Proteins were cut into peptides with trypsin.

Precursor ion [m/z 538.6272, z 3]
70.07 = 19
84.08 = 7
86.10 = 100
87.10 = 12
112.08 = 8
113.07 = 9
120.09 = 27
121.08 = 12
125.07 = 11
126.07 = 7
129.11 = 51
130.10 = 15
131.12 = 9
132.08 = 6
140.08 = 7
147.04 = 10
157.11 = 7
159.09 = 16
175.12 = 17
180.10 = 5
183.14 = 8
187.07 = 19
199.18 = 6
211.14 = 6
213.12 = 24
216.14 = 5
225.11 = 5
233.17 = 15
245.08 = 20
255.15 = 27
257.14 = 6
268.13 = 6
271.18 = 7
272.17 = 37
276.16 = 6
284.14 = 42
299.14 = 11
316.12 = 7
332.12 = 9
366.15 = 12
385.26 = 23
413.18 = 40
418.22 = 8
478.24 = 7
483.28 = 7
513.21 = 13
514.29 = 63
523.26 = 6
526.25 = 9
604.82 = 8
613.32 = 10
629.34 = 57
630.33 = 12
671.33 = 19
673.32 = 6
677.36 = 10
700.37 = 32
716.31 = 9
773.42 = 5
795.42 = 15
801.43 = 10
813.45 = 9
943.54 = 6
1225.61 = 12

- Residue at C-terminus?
  Arginine, R.

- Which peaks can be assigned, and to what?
  70.07 = immonium P | 86.10 = immonium L/I | 87.10 = immonium L/I+i | 157.11 = y1-H2O | 159.09 = immonium W | 175.12 = y1 | 187.07 = int(AD) | 211.14 = int(LP) | 233.17 = a2 | 245.08 = int(DE) | 255.15 = y2-NH3 | 272.17 = y2 | 284.14 = int(PW) | 385.26 = y3 | 413.18 = int(PWE) | 514.29 = y4 | 604.82 = y10-NH3²⁺ | 613.32 = y10²⁺ | 629.34 = y5 | 677.36 = y11²⁺ | 700.37 = y6 | 795.42 = y7-H2O | 801.43 = b6 | 813.45 = y7 | 1225.61 = y10

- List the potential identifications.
  IFKPWEIADELPR
How sure: high, 99%

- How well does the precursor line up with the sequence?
  Calculation gives m/z 538.6277, hence an error of -1.0 ppm.

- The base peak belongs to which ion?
  You are looking at immonium L/I at m/z 86.10, which corresponds to the immonium ion of leucine or isoleucine.